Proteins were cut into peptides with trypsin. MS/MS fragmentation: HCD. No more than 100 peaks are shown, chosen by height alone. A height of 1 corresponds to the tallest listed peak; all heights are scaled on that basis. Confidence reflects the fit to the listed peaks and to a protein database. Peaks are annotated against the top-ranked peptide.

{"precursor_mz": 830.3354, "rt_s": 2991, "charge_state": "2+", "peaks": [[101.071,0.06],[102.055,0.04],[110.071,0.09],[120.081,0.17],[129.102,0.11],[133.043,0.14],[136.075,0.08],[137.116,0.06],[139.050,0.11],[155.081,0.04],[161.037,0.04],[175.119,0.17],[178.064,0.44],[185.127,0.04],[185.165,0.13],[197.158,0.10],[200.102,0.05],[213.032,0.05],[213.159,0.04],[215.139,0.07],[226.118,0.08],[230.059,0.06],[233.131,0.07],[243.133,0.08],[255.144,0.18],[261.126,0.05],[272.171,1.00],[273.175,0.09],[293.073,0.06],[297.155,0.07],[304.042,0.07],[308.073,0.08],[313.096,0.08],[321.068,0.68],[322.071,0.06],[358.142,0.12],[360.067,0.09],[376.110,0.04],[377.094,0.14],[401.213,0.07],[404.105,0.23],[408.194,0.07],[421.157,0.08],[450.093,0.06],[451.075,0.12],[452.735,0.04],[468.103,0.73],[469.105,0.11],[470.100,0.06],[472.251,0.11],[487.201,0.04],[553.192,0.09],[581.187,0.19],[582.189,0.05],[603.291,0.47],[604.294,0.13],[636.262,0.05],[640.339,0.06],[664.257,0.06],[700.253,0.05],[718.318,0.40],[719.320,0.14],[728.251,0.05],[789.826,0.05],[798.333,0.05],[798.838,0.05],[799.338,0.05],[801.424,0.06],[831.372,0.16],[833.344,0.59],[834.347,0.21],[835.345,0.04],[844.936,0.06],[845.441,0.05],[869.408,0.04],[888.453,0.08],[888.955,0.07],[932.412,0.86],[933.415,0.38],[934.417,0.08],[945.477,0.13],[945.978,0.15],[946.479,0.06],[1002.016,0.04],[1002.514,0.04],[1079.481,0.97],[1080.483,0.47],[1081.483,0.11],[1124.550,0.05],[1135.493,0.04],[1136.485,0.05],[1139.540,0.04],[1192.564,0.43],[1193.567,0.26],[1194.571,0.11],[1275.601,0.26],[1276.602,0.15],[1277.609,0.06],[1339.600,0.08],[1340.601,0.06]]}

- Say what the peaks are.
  [(272.171, "y2"), (1079.481, "y9"), (932.412, "y8"), (468.103, "b3"), (321.068, "b2"), (833.344, "y7"), (603.291, "y5"), (1080.483, "y9 isotope"), (1192.564, "y10"), (718.318, "y6"), (933.415, "y8 isotope"), (1275.601, "y11-CH4SO"), (1193.567, "y10 isotope"), (404.105, "b3-CH4SO"), (834.347, "y7 isotope"), (581.187, "b4"), (255.144, "y2-NH3"), (120.081, "imm(F)"), (175.119, "y1"), (1276.602, "y11-CH4SO isotope"), (719.320, "y6 isotope"), (133.043, "a1"), (604.294, "y5 isotope"), (1081.483, "y9 2nd isotope"), (472.251, "y4"), (469.105, "b3 isotope"), (1194.571, "y10 2nd isotope"), (553.192, "a4"), (273.175, "y2 isotope"), (1339.600, "y11"), (308.073, "int(C(+57.02)M(+15.99))"), (934.417, "y8 2nd isotope"), (421.157, "int(C(+57.02)M(+15.99)L)"), (401.213, "y3"), (233.131, "int(M(+15.99)L-CO)"), (408.194, "int(M(+15.99)LF)"), (664.257, "b5-CH4SO"), (322.071, "b2 isotope"), (1340.601, "y11 isotope"), (450.093, "b3-H2O"), (293.073, "a2"), (1277.609, "y11-CH4SO 2nd isotope"), (261.126, "int(M(+15.99)L)"), (799.338, "precursor-CH4SO^2+ 2nd isotope"), (798.333, "precursor-CH4SO^2+"), (582.189, "b4 isotope"), (798.838, "precursor-CH4SO^2+ isotope"), (728.251, "b5"), (835.345, "y7 2nd isotope"), (102.055, "imm(E)")]

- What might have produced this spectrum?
  C(+57.02)C(+57.02)M(+15.99)LFVDDMAEPR
Certainty: 99%
Competing matches: none close

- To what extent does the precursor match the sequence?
  Error in ppm: +0.1 (calculated m/z 830.3353).

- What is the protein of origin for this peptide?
  Cell cycle and apoptosis regulator protein 2 (CCAR2, Q8N163), residues 324 to 336.